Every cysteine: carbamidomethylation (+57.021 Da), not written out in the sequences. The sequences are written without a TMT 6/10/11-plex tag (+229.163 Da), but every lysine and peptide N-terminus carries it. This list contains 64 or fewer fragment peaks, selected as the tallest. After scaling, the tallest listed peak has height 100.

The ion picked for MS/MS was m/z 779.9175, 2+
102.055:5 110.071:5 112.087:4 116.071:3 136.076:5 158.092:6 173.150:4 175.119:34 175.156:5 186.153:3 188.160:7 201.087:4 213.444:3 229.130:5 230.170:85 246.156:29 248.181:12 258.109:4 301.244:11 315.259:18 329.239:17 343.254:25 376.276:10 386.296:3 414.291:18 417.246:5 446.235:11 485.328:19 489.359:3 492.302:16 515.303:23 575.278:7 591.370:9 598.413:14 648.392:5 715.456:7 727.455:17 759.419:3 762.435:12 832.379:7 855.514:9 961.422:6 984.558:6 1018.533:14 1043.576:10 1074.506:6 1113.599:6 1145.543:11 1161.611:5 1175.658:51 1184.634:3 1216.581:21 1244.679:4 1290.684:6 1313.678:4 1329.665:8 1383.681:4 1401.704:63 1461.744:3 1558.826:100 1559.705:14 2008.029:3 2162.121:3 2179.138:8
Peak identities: immonium E at 102.055; immonium R-NH3 at 112.087; y1-NH3 at 158.092; y1 at 175.119; y2-NH3 at 229.130; tag ion at 230.170; y2 at 246.156; a1 at 315.259; b1 at 343.254; a2 at 386.296; b2 at 414.291; y4 at 446.235; b3 at 485.328; y5 at 575.278; b4 at 598.413; b5 at 727.455; y7 at 832.379; b6 at 855.514; y8 at 961.422; b7 at 984.558; y9 at 1074.506; b8 at 1113.599; y10 at 1145.543; b9 at 1184.634; y11 at 1216.581; b10 at 1313.678; precursor at 1558.826
What it could be:
1) LAALEQEEAEAR (prob. 99%)
Matched intensity: 56% | Backbone bonds with an ion: 11 of 11 | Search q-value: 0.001

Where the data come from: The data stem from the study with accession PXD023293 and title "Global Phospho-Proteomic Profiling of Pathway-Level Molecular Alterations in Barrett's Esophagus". Sample source (organism): Homo sapiens. Sample details: material: esophageal biopsy; multiplexed: Barrett's esophagus, paired adjacent normal and non-Barrett's control biopsies. Digestion was done with trypsin. Measurements were performed with Q Exactive HF-X as the instrument. The software merged each recognised isotope cluster into one peak at charge 1.